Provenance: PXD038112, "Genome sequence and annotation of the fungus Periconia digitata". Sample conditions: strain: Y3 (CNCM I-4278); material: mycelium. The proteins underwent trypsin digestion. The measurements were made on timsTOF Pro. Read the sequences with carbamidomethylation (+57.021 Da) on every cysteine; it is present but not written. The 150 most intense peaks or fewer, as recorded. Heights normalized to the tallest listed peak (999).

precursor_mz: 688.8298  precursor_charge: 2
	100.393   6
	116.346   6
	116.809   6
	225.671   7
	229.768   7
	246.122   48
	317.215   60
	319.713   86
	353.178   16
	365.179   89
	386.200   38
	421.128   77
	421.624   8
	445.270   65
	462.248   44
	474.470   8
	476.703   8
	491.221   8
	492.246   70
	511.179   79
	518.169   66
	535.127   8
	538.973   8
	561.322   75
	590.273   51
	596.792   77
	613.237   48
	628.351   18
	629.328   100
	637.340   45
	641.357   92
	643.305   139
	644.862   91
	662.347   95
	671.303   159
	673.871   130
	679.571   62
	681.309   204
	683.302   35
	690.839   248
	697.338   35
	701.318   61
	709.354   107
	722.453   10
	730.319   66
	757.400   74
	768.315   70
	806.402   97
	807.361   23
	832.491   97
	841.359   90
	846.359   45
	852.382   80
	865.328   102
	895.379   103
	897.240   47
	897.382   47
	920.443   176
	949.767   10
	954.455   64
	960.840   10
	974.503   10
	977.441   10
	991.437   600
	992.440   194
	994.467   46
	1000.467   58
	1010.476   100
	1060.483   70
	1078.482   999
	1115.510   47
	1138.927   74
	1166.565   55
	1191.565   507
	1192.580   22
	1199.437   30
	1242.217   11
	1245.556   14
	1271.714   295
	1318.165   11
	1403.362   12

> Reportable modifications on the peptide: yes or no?
No modifications to list.

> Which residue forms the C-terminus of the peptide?
That is lysine (K).

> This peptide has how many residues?
The peptide is 13 residues long.

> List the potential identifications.
GQLSADEDVLSDK
Confidence: 99%

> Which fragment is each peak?
386.20,b4
462.25,y4
561.32,y5
683.30,b7-H2O
897.38,b9-H2O
991.44,y9
992.44,y9 isotope
1010.48,b10-H2O
1060.48,y10-H2O
1078.48,y10
1115.51,b11
1191.57,y11

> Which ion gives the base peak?
The peak at m/z 1078.482 is the ion y10, which here means the last 10 residues (SADEDVLSDK), charge 1+.